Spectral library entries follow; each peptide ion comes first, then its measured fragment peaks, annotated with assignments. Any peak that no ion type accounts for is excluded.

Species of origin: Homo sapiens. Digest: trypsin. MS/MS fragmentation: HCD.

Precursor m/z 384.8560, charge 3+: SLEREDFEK
120.081; 18 imm(F)
129.102; 33 y1-18
130.086; 27 y1-17
147.113; 31 y1
173.129; 100 a2
201.124; 5 b2
249.123; 3 int FE-28
258.145; 13 y2-18
276.156; 5 y2
277.119; 2 int FE
286.152; 2 int ER
401.176; 4 int RED
412.200; 7 y6^2+
415.192; 3 int ERE
423.224; 9 y3
467.717; 10 y7-18^2+
476.722; 39 y7^2+
530.220; 46 int ERED
533.264; 13 y8^2+
538.252; 3 y4
667.292; 2 y5
730.337; 4 b6
Probability correct: 0.99